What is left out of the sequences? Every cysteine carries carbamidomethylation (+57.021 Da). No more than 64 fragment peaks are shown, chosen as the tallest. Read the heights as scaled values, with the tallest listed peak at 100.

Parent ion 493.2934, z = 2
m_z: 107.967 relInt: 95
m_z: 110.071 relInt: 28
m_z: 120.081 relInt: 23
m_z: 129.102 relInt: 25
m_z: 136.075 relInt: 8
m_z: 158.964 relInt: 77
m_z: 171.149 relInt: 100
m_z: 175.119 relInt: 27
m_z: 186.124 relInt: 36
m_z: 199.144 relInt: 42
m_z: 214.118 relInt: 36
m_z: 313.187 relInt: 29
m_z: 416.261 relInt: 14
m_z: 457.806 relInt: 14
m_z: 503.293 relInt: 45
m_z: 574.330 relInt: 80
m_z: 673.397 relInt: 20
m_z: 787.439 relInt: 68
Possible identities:
  VVNVASIAGR	confident, 99%
Modified residues: none
Formula: C42H76N14O13
Theoretical neutral mass: 984.5716 Da
Precursor error: +0.6 ppm
Share of listed intensity explained: 65%
Fragment annotation: 175.119 -> y_1; 416.261 -> y_4; 503.293 -> y_5; 574.330 -> y_6; 673.397 -> y_7; 787.439 -> y_8; 199.144 -> b_2; 313.187 -> b_3; 171.149 -> a_2; 186.124 -> internal-VN-CO; 214.118 -> internal-VN

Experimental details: Organism: Rattus norvegicus. Sample conditions: method: nanoLC-MS/MS, data-dependent acquisition, label-free. Enzyme used for proteolysis: trypsin.